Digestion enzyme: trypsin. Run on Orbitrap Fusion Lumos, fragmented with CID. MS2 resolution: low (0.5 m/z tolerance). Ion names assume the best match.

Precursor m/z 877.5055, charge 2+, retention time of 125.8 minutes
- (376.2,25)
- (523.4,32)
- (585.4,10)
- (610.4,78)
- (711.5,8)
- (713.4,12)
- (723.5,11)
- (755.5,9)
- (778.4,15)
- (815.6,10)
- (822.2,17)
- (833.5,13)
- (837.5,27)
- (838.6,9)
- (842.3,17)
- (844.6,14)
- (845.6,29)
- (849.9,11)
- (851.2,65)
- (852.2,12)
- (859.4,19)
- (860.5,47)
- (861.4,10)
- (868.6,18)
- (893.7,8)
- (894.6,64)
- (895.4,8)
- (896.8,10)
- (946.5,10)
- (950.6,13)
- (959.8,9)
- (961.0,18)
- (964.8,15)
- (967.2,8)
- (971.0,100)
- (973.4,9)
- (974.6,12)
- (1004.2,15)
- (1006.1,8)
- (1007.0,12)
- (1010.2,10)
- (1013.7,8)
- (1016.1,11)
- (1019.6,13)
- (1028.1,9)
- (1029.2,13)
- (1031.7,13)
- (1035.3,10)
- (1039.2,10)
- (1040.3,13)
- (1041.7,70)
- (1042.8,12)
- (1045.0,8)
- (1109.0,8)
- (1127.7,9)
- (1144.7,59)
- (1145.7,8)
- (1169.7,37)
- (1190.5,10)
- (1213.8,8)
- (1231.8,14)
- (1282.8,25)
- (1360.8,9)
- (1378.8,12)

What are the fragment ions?
y(1) +K(tmt) at 376.2 | y(2) +F at 523.4 | y(3) +S at 610.4 | y(4) +I at 723.5 | y(5) +N at 837.5 | y(6) +G at 894.6 | y(7) +F at 1041.7 | y(8) +Q at 1169.7 | y(9) +L at 1282.8 | b(7) at 713.4 | b(8) +F at 860.5 | b(10) +GN at 1031.7 | b(11) +I at 1144.7 | b(12) +S at 1231.8 | b(13) +F at 1378.8 | b(10)-H2O at 1013.7 | b(11)-NH3 at 1127.7 | b(12)-H2O at 1213.8 | b(13)-H2O at 1360.8 | b(6) or y(8)^2 at 585.4 | p-H2O^2 at 868.6 | y(5) iso1 at 838.6 | b(8) iso1 at 861.4 | y(6) iso1 at 895.4 | y(7) iso1 at 1042.8 | b(11) iso1 at 1145.7

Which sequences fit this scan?
VVSSVLQFGNISFK(tmt) - 99%

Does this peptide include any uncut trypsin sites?
There are none.

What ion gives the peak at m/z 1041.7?
At m/z 1041.7 the ion is y(7), which denotes the last 7 residues (FGNISFK), charge 1+.

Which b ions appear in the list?
b7, b8, b10, b11, b12 and b13.